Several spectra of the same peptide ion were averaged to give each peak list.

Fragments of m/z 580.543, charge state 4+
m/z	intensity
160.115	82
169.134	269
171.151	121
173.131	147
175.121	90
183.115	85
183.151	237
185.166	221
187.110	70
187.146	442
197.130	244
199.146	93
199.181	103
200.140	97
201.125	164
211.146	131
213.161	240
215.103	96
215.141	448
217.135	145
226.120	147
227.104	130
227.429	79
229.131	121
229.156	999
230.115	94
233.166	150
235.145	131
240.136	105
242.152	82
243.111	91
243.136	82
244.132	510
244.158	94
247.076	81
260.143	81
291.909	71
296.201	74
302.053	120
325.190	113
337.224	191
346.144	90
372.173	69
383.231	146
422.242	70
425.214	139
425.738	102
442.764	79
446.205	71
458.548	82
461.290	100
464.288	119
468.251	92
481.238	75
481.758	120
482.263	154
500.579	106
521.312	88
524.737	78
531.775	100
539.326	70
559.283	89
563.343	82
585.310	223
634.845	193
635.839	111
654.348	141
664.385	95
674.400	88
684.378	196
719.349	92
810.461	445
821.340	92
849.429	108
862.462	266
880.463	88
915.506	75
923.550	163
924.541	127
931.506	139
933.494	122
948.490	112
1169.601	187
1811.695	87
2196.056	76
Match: GANFGYDNLVVDMLGFSIMKK (confidence 0.90)
PTMs: none
Calculated mass: 2318.1439 Da
Intensity explained: 14%
Bonds covered: 6 of 20
Source protein: 2-dehydro-3-deoxyphosphooctonate aldolase (kdsA, P0A715)
Position in protein: 169-189
Order not fixed by the main ion series: G1-N3, F4-L9, D12-M13, G15-K21
Annotated peaks: 810.461 -> y7, 923.550 -> y8, 1169.601 -> y10, 585.310 -> y10(2+), 634.845 -> y11(2+), 684.378 -> y12(2+), 243.111 -> b3, 372.173 -> b4-H2O, 924.541 -> y8 13C

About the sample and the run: Organism(s): Escherichia coli. Acquired with HCD fragmentation.